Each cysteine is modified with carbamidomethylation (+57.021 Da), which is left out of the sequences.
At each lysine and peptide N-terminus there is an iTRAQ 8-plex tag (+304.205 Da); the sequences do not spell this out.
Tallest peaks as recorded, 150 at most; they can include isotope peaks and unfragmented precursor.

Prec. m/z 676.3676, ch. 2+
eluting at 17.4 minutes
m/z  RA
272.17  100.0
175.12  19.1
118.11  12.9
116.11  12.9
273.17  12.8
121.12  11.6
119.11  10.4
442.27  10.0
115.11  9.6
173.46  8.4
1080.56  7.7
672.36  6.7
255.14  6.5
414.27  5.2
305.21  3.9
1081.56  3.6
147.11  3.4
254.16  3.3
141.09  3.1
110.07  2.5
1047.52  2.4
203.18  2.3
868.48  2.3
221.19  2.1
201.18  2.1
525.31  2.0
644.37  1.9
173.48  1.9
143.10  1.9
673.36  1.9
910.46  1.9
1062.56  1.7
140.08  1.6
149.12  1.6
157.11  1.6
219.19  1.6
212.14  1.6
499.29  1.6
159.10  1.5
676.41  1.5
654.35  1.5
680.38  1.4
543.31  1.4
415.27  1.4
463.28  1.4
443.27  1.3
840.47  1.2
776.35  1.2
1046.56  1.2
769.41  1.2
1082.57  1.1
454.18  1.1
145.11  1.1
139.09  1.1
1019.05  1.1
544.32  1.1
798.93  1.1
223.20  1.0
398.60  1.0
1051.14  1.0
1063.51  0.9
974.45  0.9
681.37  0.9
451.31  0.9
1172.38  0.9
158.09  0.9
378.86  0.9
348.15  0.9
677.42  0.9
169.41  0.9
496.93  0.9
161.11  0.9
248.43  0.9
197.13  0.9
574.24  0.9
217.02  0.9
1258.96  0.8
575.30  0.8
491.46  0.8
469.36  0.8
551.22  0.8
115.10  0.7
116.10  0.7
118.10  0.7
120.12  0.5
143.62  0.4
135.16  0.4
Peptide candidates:
#1 HTEPVPDPR [high, 99%]
Mods: only the fixed ones
Chemical formula: C52[13C]7H94N17[15N]O18
Calculated mass: 1350.7199 Da
Precursor mass error: +0.6 ppm
Backbone bonds with an ion: 7 of 8
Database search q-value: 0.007
Order not shown by the fragments: P6-D7
Peak annotations: 175.12 = y1, 272.17 = y2, 680.38 = y6, 910.46 = y8, 442.27 = b1, 543.31 = b2, 672.36 = b3, 769.41 = b4, 868.48 = b5, 1080.56 = b7, 157.11 = y1-H2O, 158.09 = y1-NH3, 254.16 = y2-H2O, 255.14 = y2-NH3, 525.31 = b2-H2O, 654.35 = b3-H2O, 1062.56 = b7-H2O, 414.27 = a1, 644.37 = a3, 197.13 = internal-PV, 110.07 = imm H, 115.11 = tag reporter, 116.10 = tag reporter, 116.11 = tag reporter, 118.10 = tag reporter, 118.11 = tag reporter, 119.11 = tag reporter, 120.12 = tag reporter, 121.12 = tag reporter, 273.17 = y2 isotope, 415.27 = a1 isotope, 443.27 = b1 isotope, 673.36 = b3 isotope, 1081.56 = b7 isotope, 1082.57 = b7 2nd isotope

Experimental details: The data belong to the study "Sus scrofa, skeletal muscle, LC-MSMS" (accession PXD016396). The sample was obtained from Sus scrofa domesticus. The sample: run type: fraction series; strain: Duroc x Landrace x Large White crossbred; material: longissimus dorsi skeletal muscle; multiplexed diets: control (1.31% lysine), lysine deficiency (0.83% lysine), lysine rescue, pooled reference; fraction: 8. Peptides were produced with trypsin as the protease. These are HCD spectra acquired on Orbitrap Fusion.